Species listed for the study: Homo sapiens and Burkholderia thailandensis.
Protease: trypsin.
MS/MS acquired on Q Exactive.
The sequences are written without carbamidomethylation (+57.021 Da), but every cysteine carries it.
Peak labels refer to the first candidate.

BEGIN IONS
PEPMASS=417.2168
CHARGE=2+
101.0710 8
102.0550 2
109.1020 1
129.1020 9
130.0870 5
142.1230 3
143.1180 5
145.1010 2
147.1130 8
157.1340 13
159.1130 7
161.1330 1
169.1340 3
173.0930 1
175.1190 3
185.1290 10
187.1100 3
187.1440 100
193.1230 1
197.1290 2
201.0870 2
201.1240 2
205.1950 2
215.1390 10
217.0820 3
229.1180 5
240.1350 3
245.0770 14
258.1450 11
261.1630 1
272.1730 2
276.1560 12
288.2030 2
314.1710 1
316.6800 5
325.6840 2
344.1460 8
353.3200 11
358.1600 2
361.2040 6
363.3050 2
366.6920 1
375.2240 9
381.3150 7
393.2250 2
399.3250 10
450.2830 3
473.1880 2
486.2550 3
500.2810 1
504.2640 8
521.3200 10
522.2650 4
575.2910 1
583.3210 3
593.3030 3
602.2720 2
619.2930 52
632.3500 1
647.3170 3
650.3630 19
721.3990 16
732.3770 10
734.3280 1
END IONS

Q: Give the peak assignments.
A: 147.1130 [y1]; 276.1560 [y2]; 375.2240 [y3]; 504.2640 [y4]; 619.2930 [y5]; 732.3770 [y6]; 366.6920 [y6(2+)]; 215.1390 [b2]; 129.1020 [y1-H2O]; 130.0870 [y1-NH3]; 258.1450 [y2-H2O]; 486.2550 [y4-H2O]; 602.2720 [y5-NH3]; 197.1290 [b2-H2O]; 187.1440 [a2]; 201.1240 [int. LD-CO]; 217.0820 [int. DE-CO]; 229.1180 [int. LD]; 245.0770 [int. DE]; 344.1460 [int. DEV]; 358.1600 [int. LDE]; 473.1880 [int. DEVE]; 102.0550 [imm. E]

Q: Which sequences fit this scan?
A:
  TLDEVEK - 99%

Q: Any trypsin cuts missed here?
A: Missed cleavages: none.

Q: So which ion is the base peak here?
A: m/z: 187.1440 | Ion: a2 | Description: the first 2 residues (TL), charge 1+, minus CO

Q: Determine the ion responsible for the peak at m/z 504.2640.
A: What appears at m/z 504.2640 is y4, namely the last 4 residues (EVEK), charge 1+.